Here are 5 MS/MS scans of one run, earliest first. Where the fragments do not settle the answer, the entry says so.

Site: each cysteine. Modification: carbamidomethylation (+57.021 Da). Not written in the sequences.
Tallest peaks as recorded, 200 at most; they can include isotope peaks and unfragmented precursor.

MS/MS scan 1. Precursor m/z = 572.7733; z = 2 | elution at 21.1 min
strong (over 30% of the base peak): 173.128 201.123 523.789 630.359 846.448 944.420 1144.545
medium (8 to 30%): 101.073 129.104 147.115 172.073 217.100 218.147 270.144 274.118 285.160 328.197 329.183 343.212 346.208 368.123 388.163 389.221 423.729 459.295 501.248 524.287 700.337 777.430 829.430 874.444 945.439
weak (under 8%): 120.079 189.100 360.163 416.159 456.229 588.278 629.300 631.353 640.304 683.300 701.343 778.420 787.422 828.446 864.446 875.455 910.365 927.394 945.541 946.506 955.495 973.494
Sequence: TVS(+79.97)FGNLQAK
Probability: 99%
Formula: C47H78N13O18P; Monoisotopic mass: 1143.5325 Da; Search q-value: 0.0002; Residues whose order the peaks leave open: T1-V2, G5-N6
Identified fragments:
ion	m/z
imm. F	120.08
y1-H2O+	129.10
y1+	147.12
internal GN	172.07
a2+	173.13
b2+	201.12
y2+	218.15
b3-H3PO4+	270.14
y3-H2O+	328.20
y3-NH3+	329.18
y3+	346.21
b3+	368.12
y7++	389.22
y8-H3PO4++	423.73
y4+	459.30
precursor-H3PO4++	523.79
precursor-H3PO4++ 13C	524.29
b6-H3PO4+	588.28
y6+	630.36
y7+	777.43
b8-H3PO4+	829.43
y8-H3PO4+	846.45
b8-NH3+	910.37
b8+	927.39
y8+	944.42
precursor+	1144.55

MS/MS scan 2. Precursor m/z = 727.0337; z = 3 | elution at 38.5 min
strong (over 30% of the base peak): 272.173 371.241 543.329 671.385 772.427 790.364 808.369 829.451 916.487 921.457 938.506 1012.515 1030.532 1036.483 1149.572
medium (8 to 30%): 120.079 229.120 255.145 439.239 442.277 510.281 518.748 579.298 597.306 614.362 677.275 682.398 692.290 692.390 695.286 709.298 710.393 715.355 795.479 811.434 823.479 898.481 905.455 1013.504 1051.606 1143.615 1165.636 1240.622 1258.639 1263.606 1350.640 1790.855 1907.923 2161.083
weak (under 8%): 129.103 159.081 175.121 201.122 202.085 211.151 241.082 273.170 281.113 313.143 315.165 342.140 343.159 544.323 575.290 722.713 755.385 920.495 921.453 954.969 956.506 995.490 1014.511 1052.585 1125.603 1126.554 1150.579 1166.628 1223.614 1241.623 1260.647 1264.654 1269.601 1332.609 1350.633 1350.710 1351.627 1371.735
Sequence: RVNS(+79.97)ASLIDINSGTGATAVPR
Probability: 99%
Formula: C87H152N29O34P; Monoisotopic mass: 2178.0794 Da; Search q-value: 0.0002; Residues whose order the peaks leave open: R1-N3, S4-S6
Identified fragments:
ion	m/z
b2-NH3++	120.08
y1+	175.12
internal SL	201.12
internal ID	229.12
y2-NH3+	255.15
y2+	272.17
internal INS	315.17
internal DIN	343.16
y3+	371.24
b4-H3PO4+	439.24
y4+	442.28
b5-H3PO4+	510.28
b9++	518.75
y5+	543.33
b10++	575.29
b6-H3PO4+	597.31
y6+	614.36
y7+	671.39
b6-H2O+	677.28
b6+	695.29
b7-H3PO4+	710.39
y8+	772.43
b7-H2O+	790.36
b7+	808.37
y9-H2O+	811.43
b8-H3PO4+	823.48
y9+	829.45
y10-H2O+	898.48
y18++	905.46
y10+	916.49
b8+	921.46
b9-H3PO4+	938.51
y11-H2O+	1012.52
y11-NH3+	1013.50
y11-NH3+ 13C	1014.51
y11+	1030.53
b9+	1036.48
b10-H3PO4+	1051.61
y12-H2O+	1125.60
y12+	1143.62
b10+	1149.57
b10+ 13C	1150.58
b11-H3PO4+	1165.64
y13-H2O+	1240.62
y13-H2O+ 13C	1241.62
y13+	1258.64
b11+	1263.61
b12+	1350.64
y14+	1371.74
b18-H2O+	1790.86
b19+	1907.92

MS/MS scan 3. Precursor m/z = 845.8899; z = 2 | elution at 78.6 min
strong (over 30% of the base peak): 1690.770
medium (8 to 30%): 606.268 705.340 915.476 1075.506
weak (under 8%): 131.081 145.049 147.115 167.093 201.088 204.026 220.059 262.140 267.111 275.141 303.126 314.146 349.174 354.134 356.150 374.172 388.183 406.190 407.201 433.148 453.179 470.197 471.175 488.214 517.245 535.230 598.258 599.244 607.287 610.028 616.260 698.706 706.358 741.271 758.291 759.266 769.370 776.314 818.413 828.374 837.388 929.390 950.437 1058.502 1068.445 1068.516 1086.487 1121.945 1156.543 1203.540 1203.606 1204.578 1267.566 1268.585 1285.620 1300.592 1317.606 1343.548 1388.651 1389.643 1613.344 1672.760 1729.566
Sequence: GSGTANQCPIVAEGSDK
Probability: 99%
Formula: C67H111N21O28S; Monoisotopic mass: 1689.7628 Da; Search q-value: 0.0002; Residues whose order the peaks leave open: G1-T4
Identified fragments:
ion	m/z
y1+	147.12
internal AE	201.09
y2+	262.14
b4+	303.13
internal ANQ	314.15
y3+	349.17
b5-H2O+	356.15
b5+	374.17
y4-H2O+	388.18
y4+	406.19
b6-H2O+	470.20
b6-NH3+	471.18
b6+	488.21
y5+	535.23
b7-H2O+	598.26
b7-NH3+	599.24
y6+	606.27
b7+	616.26
y7+	705.34
b8-H2O+	758.29
b8-NH3+	759.27
b8+	776.31
y8+	818.41
precursor-NH3++	837.39
y9+	915.48
y10-NH3+	1058.50
y10+	1075.51
b12+	1156.54
b13-H2O+	1267.57
y12-NH3+	1300.59
y12+	1317.61
y13+	1388.65
y13+ 13C	1389.64
precursor+	1690.77

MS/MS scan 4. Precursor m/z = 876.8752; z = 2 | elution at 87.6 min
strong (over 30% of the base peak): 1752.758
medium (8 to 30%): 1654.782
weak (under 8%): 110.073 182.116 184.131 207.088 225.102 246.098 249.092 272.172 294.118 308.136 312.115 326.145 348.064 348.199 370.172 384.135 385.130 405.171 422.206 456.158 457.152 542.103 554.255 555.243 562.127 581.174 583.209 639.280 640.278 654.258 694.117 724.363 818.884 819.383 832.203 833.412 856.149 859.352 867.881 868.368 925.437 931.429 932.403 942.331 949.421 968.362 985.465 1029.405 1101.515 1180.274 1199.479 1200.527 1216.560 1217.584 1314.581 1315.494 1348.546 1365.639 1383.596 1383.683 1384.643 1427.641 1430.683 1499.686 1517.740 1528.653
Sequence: HSTLDGLSNSSASGS(+79.97)PR
Probability: 55%
Alternatives: HSTLDGLSNSSAS(+79.97)GSPR (10%); HSTLDGLSNSS(+79.97)ASGSPR (10%); HSTLDGLSNS(+79.97)SASGSPR (10%)
These differ only in where the modification sits.
Identified fragments (top candidate):
ion	m/z
imm. H	110.07
b2-H2O+	207.09
b2+	225.10
y2+	272.17
b3-H2O+	308.14
b3+	326.15
b5+	554.26
y6+	654.26
b7+	724.36
precursor-H2O++	867.88
precursor-NH3++	868.37
b9+	925.44
y10-H3PO4+	931.43
y10+	1029.41
y12-H3PO4+	1101.52
y13-H3PO4+	1216.56
b14+	1314.58
b15-H3PO4+	1383.60
y14+	1427.64
y15-H3PO4+	1430.68
y16-H3PO4+	1517.74
y15+	1528.65
precursor+	1752.76

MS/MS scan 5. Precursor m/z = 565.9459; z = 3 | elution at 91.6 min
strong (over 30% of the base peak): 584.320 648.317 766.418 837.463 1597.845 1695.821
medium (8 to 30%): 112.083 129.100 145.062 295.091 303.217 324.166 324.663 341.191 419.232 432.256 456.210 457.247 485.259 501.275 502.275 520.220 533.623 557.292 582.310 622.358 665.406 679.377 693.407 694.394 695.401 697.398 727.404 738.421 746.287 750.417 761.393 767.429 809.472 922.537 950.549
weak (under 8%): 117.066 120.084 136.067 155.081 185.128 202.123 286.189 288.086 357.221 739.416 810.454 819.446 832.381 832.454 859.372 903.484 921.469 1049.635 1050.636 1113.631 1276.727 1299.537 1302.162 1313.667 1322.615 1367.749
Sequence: SGPSRPLAAIM(+15.99)S(+79.97)ERK
Probability: 99%
Formula: C67H119N22O25PS; Monoisotopic mass: 1694.8175 Da; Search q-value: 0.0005; Residues whose order the peaks leave open: S1-G2, P3-P6, L7-A8, M11-S12, R14-K15
Identified fragments:
ion	m/z
a2+	117.07
b2+	145.06
y2-NH3+	286.19
y2+	303.22
y5-H3PO4++	324.66
internal PSR	341.19
b9++	419.23
y3+	432.26
y4-H3PO4+	501.28
b6+	582.31
y5-H3PO4+	648.32
y13-H3PO4++	727.40
y5+	746.29
y6-H3PO4+	761.39
b8+	766.42
b9-H2O+	819.45
b9+	837.46
y6+	859.37
y8-H3PO4+	903.48
b10+	950.55
y10-H3PO4+	1113.63
precursor+	1695.82

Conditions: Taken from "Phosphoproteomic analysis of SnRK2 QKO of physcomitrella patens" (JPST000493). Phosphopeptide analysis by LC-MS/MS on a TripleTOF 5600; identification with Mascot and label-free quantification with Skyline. Experimental condition: organism: Physcomitrella patens. Digestion of the proteins employed trypsin. MS used: TripleTOF 5600.